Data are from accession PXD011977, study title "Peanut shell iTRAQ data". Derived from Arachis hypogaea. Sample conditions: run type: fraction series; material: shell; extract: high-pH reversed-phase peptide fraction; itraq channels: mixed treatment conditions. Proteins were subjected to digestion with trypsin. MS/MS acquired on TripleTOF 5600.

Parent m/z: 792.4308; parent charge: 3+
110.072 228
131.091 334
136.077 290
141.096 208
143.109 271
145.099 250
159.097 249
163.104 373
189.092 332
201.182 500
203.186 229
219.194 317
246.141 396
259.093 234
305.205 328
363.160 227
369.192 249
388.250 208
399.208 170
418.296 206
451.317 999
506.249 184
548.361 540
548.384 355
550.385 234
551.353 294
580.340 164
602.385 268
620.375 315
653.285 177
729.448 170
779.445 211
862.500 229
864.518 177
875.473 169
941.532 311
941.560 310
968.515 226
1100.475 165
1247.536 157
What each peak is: y1 451.317, y2 548.361, immonium H 110.072, b6 653.285, b10 1100.475, b11 1247.536
Best hit: DHISAEFQDGFLQIIIPK(+304.21) [leaning, 75%]; or something else [doubtful, 25%]